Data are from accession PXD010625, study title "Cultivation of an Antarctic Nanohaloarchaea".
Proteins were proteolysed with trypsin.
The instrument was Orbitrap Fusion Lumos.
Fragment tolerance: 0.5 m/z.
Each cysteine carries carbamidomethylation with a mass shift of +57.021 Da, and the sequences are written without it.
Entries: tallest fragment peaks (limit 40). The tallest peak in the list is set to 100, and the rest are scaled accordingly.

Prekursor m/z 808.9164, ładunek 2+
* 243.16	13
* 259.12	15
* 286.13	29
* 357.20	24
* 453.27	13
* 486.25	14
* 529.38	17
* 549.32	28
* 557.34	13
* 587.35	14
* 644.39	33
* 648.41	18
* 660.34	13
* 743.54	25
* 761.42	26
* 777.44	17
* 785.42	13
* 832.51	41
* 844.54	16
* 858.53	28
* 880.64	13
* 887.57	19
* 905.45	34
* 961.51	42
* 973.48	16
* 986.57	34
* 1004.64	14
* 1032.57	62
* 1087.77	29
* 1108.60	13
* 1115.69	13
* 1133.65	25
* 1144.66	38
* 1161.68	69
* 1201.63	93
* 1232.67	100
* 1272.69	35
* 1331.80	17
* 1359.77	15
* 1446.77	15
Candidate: VADVAEAEALVSWTR (confidence 99%)
Elemental formula: C71H113N19O24 | Calculated monoisotopic mass: 1615.8206 Da | Precursor error: -1.4 ppm | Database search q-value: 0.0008 | Neutral mass: 1615.818 Da
Identified fragments:
* 243.16	13 = unknown
* 259.12	15 = y2-NH3
* 286.13	29 = b3
* 357.20	24 = a4
* 453.27	13 = unknown
* 486.25	14 = unknown
* 529.38	17 = unknown
* 549.32	28 = y4
* 557.34	13 = a6
* 587.35	14 = unknown
* 644.39	33 = unknown
* 648.41	18 = y5
* 660.34	13 = unknown
* 743.54	25 = y6-H2O
* 761.42	26 = y6
* 777.44	17 = unknown
* 785.42	13 = b8
* 832.51	41 = y7
* 844.54	16 = unknown
* 858.53	28 = unknown
* 880.64	13 = unknown
* 887.57	19 = unknown
* 905.45	34 = unknown
* 961.51	42 = y8
* 973.48	16 = unknown
* 986.57	34 = unknown
* 1004.64	14 = unknown
* 1032.57	62 = y9
* 1087.77	29 = unknown
* 1108.60	13 = unknown
* 1115.69	13 = unknown
* 1133.65	25 = unknown
* 1144.66	38 = unknown
* 1161.68	69 = y10
* 1201.63	93 = unknown
* 1232.67	100 = y11
* 1272.69	35 = unknown
* 1331.80	17 = y12
* 1359.77	15 = unknown
* 1446.77	15 = y13